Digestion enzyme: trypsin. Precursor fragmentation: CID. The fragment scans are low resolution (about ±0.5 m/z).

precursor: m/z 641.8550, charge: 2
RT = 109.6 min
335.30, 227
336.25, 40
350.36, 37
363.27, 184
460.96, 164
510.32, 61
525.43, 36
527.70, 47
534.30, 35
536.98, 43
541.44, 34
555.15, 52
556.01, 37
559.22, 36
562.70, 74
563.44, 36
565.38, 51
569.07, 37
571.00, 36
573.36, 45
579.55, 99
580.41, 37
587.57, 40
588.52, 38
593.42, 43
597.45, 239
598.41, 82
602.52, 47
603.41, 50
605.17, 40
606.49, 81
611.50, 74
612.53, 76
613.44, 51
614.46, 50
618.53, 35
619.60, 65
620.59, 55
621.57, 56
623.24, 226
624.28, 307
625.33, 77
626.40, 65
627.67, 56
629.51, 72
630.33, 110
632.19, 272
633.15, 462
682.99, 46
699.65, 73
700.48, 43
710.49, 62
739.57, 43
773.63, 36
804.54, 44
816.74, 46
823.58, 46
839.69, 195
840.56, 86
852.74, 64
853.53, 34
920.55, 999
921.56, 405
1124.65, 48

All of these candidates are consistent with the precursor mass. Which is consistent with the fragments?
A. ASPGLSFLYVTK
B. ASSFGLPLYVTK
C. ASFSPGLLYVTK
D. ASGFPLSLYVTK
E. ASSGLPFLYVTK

(D)
How many b and y ions match? 6 for A, 7 for B, 6 for C, 13 for D and 6 for E.

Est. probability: 99%
Ions assigned: y8 920.55 | parent-H2O++ 633.15 | y8 isotope 921.56 | y11-H2O++ 597.45 | a4 335.30 | y5 623.24 | b4 363.27 | y8++ 460.96 | y11++ or y5-NH3 606.49 | y6 710.49 | y4 510.32 | y10 1124.65 | y7 823.58 | b6 573.36